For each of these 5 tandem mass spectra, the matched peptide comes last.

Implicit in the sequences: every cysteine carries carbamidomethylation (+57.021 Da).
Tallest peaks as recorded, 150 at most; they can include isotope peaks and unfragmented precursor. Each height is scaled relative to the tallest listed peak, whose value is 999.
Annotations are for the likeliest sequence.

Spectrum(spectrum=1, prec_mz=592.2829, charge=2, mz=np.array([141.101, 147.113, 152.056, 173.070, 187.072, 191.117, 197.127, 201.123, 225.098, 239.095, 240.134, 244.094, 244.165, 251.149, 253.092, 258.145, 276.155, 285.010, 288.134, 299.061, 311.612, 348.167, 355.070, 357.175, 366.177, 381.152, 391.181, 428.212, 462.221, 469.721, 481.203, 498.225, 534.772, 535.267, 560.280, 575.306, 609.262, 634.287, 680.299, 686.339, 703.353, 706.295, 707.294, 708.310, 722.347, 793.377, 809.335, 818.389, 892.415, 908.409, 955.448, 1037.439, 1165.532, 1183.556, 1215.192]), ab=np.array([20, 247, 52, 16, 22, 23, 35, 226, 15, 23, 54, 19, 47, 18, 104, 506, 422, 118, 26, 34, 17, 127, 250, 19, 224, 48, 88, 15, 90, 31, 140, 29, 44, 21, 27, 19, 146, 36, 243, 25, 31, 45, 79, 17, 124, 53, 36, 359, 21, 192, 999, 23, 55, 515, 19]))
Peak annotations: 147.113 y1+ | 276.155 y2+ | 391.181 y3+ | 462.221 y4+ | 575.306 y5+ | 818.389 y7+ | 955.448 y8+ | 534.772 y9++ | 366.177 b3+ | 481.203 b4+ | 609.262 b5+ | 722.347 b6+ | 793.377 b7+ | 908.409 b8+ | 258.145 y2-H2O+ | 686.339 y6-NH3+ | 348.167 b3-H2O+ | 201.123 a2+ | 1183.556 precursor+ | 187.072 AD internal | 225.098 HD-CO internal | 244.094 DQ internal | 251.149 LH internal | 253.092 HD internal | 357.175 DQL internal | 381.152 HDQ internal | 428.212 DQLA internal
Proposed sequence: DLHDQLADEK
Estimated confidence: very high, 99%
Competing matches: none
Modifications: none
Bonds covered: 9 of 9
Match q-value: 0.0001
Protein match: Myosin-2 (myo-2, P12845)

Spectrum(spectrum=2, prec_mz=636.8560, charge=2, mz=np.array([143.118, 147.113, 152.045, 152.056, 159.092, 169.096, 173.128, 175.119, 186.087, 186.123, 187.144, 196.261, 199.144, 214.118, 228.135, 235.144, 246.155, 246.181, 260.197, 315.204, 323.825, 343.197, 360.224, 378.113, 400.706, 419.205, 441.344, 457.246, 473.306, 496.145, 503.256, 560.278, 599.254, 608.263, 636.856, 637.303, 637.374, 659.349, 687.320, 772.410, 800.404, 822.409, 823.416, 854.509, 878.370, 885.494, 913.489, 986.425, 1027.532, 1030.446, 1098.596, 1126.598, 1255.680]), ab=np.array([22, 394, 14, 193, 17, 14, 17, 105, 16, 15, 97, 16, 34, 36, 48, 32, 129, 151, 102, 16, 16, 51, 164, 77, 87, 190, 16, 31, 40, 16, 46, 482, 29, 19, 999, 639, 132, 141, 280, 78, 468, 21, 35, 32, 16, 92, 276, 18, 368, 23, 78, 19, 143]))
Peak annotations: 147.113 y1+ | 246.181 y2+ | 360.224 y3+ | 473.306 y4+ | 854.509 y8+ | 419.205 b3+ | 687.320 b6+ | 800.404 b7+ | 400.706 b7++ | 913.489 b8+ | 457.246 b8++ | 1027.532 b9+ | 1126.598 b10+ | 343.197 y3-NH3+ | 1098.596 y10-H2O+ | 772.410 a7+ | 885.494 a8+ | 636.856 precursor++ | 186.123 NV-CO internal | 214.118 NV internal | 228.135 NI internal
Proposed sequence: RFDGPNIINVK
Estimated confidence: very high, 99%
Competing matches: none
Modifications: none
Bonds covered: 6 of 10
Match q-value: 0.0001
Protein match: Small ribosomal subunit protein uS2 (rps-0, P46769)

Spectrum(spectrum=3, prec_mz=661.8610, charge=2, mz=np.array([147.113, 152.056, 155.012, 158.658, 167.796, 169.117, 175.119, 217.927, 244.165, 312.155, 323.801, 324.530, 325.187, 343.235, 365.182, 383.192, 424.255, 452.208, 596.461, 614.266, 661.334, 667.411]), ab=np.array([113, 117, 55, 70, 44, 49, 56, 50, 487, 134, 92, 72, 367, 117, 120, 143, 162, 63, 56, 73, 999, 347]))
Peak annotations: 147.113 y1+ | 244.165 y2+ | 343.235 y3+ | 667.411 y6+ | 312.155 b3+ | 383.192 b4+ | 365.182 b4-H2O+ | 325.187 LPN internal | 424.255 PNIV internal
Proposed sequence: [-17.0265]-QLSACLPNIVPK
Estimated confidence: very high, 99%
Competing matches: none
Modifications: cyclisation to pyroglutamate on the N-terminus
Bonds covered: 6 of 11
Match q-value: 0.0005
Protein match: TOG domain-containing protein (gcn-1, B3CJ34)

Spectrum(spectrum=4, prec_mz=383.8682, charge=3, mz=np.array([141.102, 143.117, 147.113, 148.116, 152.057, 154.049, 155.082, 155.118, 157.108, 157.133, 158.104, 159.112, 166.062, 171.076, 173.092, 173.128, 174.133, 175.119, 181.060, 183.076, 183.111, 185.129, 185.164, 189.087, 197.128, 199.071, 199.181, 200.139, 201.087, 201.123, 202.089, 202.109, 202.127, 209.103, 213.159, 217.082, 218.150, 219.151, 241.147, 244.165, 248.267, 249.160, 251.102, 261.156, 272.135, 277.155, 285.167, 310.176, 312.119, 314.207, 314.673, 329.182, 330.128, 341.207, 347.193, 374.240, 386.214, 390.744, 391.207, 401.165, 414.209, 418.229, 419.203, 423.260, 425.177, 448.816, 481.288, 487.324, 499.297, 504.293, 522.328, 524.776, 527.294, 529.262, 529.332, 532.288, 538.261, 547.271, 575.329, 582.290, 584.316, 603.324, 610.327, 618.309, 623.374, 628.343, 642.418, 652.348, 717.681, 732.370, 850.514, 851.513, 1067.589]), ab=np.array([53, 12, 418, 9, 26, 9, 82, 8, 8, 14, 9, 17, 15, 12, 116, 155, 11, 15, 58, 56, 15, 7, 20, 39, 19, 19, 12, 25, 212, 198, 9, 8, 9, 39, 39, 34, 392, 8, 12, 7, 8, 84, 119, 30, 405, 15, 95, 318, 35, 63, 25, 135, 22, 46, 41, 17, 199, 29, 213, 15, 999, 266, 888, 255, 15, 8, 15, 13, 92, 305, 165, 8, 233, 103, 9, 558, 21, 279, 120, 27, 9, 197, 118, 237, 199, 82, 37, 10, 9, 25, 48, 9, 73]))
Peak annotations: 147.113 y1+ | 218.150 y2+ | 347.193 y3+ | 418.229 y4+ | 547.271 y5+ | 618.309 y6+ | 272.135 b2+ | 419.203 b3+ | 532.288 b4+ | 603.324 b5+ | 732.370 b6+ | 200.139 y2-H2O+ | 201.123 y2-NH3+ | 329.182 y3-H2O+ | 529.262 y5-H2O+ | 391.207 a3+ | 504.293 a4+ | 575.329 a5+ | 157.133 LA-CO internal | 173.092 AE-CO internal | 183.076 AE-H2O internal | 185.129 LA internal | 201.087 AE internal | 312.119 EAE-H2O internal | 330.128 EAE internal | 401.165 AEAE internal | 148.116 y1+ M+1 | 202.089 AE internal M+1 | 202.127 y2-NH3+ M+1 | 219.151 y2+ M+1
Proposed sequence: RDFLAEAEAK
Estimated confidence: very high, 99%
Competing matches: none
Modifications: none
Bonds covered: 8 of 9
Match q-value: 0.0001
Protein match: Large ribosomal subunit protein uL3 (rpl-3, P50880)

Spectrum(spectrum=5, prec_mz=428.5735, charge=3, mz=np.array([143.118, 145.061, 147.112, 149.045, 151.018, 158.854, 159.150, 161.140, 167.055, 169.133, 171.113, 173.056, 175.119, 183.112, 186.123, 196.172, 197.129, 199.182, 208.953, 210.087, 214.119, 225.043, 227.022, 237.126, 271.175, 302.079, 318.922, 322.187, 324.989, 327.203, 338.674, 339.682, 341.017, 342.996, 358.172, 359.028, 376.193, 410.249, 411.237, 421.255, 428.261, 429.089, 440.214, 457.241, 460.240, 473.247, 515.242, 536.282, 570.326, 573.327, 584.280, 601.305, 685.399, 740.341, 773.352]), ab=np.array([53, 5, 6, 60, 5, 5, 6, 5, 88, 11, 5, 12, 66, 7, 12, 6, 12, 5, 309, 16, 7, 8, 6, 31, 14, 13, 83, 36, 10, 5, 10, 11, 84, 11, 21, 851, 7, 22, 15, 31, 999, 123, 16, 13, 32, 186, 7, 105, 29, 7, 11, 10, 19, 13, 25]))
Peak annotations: 175.119 y1+ | 376.193 y3+ | 473.247 y4+ | 237.126 y4++ | 601.305 y5+ | 145.061 b2+ | 358.172 b4+ | 457.241 b5+ | 570.326 b6+ | 584.280 y5-NH3+ | 440.214 b5-NH3+
Proposed sequence: SGVNVLIQPSNR
Estimated confidence: very high, 99%
Competing matches: none
Modifications: none
Bonds covered: 8 of 11
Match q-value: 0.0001
Protein match: Saccharopine dehydrogenase (aass-1, U4PFH6)

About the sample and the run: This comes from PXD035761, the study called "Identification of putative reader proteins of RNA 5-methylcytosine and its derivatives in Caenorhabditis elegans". Sample from Caenorhabditis elegans. Digestion was done with trypsin. Acquisition instrument: Q Exactive. Multiply charged fragments may be listed at their singly charged m/z, since the data were charge-deconvoluted.